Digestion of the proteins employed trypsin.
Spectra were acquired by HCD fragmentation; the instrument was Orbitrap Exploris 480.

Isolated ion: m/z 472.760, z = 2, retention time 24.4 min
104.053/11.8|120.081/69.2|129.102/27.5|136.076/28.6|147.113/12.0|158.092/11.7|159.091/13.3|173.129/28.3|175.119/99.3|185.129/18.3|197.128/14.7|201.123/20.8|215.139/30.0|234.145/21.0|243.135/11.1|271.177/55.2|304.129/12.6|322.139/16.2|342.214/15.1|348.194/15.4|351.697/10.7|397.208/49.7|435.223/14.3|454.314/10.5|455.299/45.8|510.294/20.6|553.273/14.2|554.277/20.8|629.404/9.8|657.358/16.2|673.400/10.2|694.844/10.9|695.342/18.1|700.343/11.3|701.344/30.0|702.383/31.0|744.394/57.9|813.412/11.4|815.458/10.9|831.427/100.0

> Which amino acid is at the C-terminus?
That is lysine (K).

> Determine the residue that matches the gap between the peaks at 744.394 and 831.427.
It works out to 87.033, which fits serine (S) (residue mass 87.032).

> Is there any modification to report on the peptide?
The answer is no.

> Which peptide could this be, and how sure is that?
ISSFIYSK
Posterior probability: 0.99

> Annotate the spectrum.
147.113: y1
234.145: y2
397.208: y3
510.294: y4
657.358: y5
744.394: y6
831.427: y7
201.123: b2
435.223: b4
129.102: y1-H2O
813.412: y7-H2O
173.129: a2
304.129: int SSF-H2O
322.139: int SSF
348.194: int SFI
120.081: imm F
136.076: imm Y

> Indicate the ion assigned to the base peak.
m/z 831.427 represents y7, namely the last 7 residues (SSFIYSK), charge 1+.

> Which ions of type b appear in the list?
b2 and b4.

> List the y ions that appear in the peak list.
y1, y2, y3, y4, y5, y6 and y7.